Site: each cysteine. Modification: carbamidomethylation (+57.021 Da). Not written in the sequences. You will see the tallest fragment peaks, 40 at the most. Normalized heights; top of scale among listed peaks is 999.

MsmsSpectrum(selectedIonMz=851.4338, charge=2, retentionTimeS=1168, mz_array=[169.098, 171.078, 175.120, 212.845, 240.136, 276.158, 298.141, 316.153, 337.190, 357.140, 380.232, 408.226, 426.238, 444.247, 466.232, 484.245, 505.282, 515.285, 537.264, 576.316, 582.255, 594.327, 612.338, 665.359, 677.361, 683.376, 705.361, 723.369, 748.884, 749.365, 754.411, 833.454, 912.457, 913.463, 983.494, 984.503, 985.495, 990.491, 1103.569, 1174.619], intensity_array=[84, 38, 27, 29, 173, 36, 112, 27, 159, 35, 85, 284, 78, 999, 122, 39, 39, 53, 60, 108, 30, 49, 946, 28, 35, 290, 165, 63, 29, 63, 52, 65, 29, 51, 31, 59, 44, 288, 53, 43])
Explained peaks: 175.120 = y(1), 990.491 = y(10), 1103.569 = y(11), 1174.619 = y(12), 582.255 = b(6)-NH3
Proposed peptide: LDNGQALPVTSASSEGR
Match confidence: 90%
Formula: C69H116N22O28 | Precursor error: +11.8 ppm | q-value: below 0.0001 | From protein: Solute carrier family 13 member 2 (SLC13A2, Q13183) | Residues: 191-207 | Organism: Homo sapiens | Measured neutral mass: 1700.853 Da | Order taken from the database: L1-Q5, P8-G16

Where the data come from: This sample is of Homo sapiens origin. Sample details: material: kidney biopsy, formalin-fixed paraffin-embedded; clinical group: focal segmental glomerulosclerosis (children). Cleavage enzyme: trypsin. The peptide ions were fragmented by HCD; the mass spectrometer was Q Exactive HF.